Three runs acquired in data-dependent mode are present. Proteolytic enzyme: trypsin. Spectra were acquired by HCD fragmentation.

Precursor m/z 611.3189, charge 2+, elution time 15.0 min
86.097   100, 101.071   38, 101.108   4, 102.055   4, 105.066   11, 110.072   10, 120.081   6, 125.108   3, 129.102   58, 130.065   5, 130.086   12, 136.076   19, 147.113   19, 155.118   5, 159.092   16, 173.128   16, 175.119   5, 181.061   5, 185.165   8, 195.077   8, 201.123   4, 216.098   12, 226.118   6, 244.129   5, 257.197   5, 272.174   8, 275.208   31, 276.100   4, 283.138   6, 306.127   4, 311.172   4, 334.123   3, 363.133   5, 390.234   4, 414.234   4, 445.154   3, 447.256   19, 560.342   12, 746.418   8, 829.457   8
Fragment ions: 147.113 y1 | 275.208 y2 | 390.234 y3 | 447.256 y4 | 560.342 y5 | 746.418 y6 | 201.123 b2 | 129.102 y1-H2O | 130.086 y1-NH3 | 257.197 y2-H2O | 829.457 y7-CH4SO | 311.172 b3-H2O | 173.128 a2 | 216.098 SQ internal | 244.129 DK internal | 276.100 QM(ox) internal | 306.127 M(ox)W-CO internal | 334.123 M(ox)W internal | 363.133 SQM(ox) internal | 414.234 IGDK internal | 86.097 Imm-L/I | 101.071 Imm-Q | 101.108 Imm-K | 159.092 Imm-W
Hits: {"LSQM(ox)WIGDKK": "near certain, 99%"}
Mods: oxidation on M4
Calculated mass: 1220.6223 Da
Mass error: +0.7 ppm
Share of listed intensity explained: 78%
Bonds covered: 7 of 9
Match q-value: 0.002